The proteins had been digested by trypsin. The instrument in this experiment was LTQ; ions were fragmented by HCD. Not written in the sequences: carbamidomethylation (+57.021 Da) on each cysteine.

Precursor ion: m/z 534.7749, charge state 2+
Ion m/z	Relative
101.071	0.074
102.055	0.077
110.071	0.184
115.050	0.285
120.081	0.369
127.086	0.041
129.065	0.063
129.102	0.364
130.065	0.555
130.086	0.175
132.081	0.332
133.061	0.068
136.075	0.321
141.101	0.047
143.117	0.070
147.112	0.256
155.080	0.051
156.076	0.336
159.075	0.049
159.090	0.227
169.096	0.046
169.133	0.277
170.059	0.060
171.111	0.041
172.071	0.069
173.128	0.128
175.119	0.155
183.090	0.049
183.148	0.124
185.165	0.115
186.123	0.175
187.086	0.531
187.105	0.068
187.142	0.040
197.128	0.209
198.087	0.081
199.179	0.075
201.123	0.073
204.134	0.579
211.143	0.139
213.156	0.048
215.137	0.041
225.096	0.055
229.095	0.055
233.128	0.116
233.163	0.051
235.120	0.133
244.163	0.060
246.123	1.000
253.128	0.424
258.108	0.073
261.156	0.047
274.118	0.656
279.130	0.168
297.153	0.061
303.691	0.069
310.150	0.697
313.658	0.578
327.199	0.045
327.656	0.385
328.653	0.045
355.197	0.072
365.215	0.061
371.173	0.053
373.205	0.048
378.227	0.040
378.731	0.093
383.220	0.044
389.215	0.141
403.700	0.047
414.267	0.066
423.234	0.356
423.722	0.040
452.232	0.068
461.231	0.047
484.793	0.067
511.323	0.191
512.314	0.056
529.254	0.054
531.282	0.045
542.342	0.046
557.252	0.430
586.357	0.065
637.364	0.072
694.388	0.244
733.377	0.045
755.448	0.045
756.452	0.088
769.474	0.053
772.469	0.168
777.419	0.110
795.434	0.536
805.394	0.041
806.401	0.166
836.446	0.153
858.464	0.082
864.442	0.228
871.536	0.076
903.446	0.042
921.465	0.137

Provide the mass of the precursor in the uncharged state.
1067.535 Da, which is the difference m/z − 1.00728 multiplied by 2.

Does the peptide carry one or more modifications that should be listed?
The answer is no.

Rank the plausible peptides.
SWTGTIIGPH
Chance of being right: 0.95

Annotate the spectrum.
246.123  a2
310.150  y3
274.118  b2
795.434  y8
253.128  y2
423.234  y4
156.076  y1
694.388  y7
159.090  W immonium
110.071  H immonium
389.215  y8-H2O++
235.120  y2-H2O
777.419  y8-H2O
637.364  y6
373.205  internal TGTI

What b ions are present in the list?
b2.

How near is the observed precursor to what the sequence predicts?
m/z (calc) = 534.7773; error = -4.4 ppm.